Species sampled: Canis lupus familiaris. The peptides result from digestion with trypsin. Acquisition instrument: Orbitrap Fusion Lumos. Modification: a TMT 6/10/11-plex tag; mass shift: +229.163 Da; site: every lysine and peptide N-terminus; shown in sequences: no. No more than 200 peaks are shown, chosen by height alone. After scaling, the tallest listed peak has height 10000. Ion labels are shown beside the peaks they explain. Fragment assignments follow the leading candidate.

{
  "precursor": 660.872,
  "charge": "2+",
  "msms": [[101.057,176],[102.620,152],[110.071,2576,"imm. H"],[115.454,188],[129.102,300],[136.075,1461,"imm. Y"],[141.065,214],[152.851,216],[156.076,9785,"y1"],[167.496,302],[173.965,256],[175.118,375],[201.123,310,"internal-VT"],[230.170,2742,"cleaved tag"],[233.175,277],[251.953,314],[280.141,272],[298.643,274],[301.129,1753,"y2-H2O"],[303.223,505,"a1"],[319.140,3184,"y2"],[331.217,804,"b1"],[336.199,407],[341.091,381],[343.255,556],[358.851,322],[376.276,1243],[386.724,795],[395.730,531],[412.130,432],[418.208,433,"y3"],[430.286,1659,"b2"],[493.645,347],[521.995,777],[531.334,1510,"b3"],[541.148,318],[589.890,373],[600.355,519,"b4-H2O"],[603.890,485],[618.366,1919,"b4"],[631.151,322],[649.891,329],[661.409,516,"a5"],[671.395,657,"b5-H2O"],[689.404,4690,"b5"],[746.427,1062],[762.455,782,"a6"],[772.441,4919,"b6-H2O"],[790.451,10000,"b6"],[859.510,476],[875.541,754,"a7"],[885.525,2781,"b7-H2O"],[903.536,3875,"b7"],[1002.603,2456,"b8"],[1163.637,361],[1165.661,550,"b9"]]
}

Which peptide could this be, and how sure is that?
{"TVTSATIVYH": "99%"}

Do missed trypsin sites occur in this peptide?
None were missed.